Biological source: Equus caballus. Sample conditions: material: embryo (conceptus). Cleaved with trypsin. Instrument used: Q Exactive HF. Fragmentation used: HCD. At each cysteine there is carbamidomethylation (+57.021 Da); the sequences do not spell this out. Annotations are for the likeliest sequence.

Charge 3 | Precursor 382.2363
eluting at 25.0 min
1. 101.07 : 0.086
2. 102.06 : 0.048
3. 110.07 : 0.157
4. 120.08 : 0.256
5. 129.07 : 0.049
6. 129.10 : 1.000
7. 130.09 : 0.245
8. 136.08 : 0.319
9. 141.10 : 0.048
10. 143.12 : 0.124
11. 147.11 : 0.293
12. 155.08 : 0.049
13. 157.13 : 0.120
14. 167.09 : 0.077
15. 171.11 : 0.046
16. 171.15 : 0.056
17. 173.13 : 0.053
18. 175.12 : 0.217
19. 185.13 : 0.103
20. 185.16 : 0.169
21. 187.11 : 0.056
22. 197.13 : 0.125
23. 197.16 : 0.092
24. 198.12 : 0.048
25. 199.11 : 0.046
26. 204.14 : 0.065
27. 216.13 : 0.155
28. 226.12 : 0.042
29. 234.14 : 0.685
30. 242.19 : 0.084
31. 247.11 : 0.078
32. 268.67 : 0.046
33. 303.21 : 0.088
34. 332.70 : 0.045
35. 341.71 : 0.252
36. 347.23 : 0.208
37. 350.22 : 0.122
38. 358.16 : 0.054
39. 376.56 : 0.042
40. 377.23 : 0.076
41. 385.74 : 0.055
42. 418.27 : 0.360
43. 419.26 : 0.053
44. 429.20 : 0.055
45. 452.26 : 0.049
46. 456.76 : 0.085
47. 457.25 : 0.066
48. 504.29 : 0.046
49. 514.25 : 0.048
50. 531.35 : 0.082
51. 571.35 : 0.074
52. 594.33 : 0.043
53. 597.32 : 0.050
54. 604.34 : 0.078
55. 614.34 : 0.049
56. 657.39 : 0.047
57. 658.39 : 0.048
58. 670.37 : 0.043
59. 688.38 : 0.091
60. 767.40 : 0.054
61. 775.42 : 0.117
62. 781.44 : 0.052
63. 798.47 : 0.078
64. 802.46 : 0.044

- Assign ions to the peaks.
  147.11 y1 +K
234.14 y2 +S
347.23 y3 +I
418.27 y4 +A
531.35 y5 +L
775.42 y7 +DE
452.26 y8 2+ +K
242.19 b2 +KL
614.34 b5 +KDE
798.47 b7 +LA
129.10 y1-H2O
130.09 y1-NH3
216.13 y2-H2O
597.32 b5-NH3
781.44 b7-NH3
376.56 parent-NH3 3+
358.16 internal-DEL
429.20 internal-DELA
102.06 imm. E

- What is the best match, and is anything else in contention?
  1) KLKDELAISK (99%)

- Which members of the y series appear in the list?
  y1, y2, y3, y4, y5, y7 and y8.

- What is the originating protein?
  B-cell receptor-associated protein (BCAP31, A0A3Q2HD05), residues 210 to 219.